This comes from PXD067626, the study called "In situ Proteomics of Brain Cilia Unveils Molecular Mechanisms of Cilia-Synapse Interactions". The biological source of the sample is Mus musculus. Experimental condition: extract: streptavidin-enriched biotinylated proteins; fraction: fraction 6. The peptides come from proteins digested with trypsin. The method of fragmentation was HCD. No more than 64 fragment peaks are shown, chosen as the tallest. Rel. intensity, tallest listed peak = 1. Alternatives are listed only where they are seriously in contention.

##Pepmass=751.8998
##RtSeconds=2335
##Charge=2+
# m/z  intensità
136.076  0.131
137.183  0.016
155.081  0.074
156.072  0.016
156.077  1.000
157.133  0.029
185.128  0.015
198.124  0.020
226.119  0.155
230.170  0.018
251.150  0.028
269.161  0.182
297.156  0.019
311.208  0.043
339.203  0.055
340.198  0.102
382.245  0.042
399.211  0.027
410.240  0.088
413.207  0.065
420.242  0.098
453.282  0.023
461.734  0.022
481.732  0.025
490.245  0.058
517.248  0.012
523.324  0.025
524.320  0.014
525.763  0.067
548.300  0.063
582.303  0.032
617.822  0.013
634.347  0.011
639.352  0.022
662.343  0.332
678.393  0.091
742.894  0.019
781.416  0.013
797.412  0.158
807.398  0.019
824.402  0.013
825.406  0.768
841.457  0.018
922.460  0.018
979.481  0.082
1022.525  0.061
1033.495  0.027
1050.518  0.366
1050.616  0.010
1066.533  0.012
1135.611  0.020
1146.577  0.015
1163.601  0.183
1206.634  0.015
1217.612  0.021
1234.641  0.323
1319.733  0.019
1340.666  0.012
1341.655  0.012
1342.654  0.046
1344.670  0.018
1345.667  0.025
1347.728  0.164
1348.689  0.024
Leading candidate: [TMTpro]-DQNYPGAIAIH [very high]
Precursor error: +0.0 ppm
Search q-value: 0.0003
Protein: Protease 1 (P15636)
Position in protein: 343-353
Species: Achromobacter lyticus
Residues whose order the peaks leave open: none
Peak assignments: 156.077 is y1+, 825.406 is b4+, 1050.518 is b7+, 662.343 is b3+, 1234.641 is b9+, 1163.601 is b8+, 269.161 is y2+, 1347.728 is b10+, 797.412 is a4+, 226.119 is PGA internal, 136.076 is imm Y, 340.198 is y3+, 420.242 is b1+, 678.393 is y7+, 410.240 is PGAIA internal, 979.481 is b6+, 155.081 is PG internal, 548.300 is b2+, 1022.525 is a7+, 339.203 is PGAI internal, 157.133 is AI-CO internal, 251.150 is y2-H2O+, 1033.495 is b7-NH3+, 523.324 is PGAIAI internal, 453.282 is y4+, 1217.612 is b9-NH3+, 1135.611 is a8+, 807.398 is b4-H2O+, 742.894 is prec-H2O++, 1319.733 is a10+, 841.457 is y8+, 922.460 is b5+, 1146.577 is b8-NH3+, 185.128 is AI internal, 524.320 is y5+, 1066.533 is y10-NH3+, 634.347 is a3+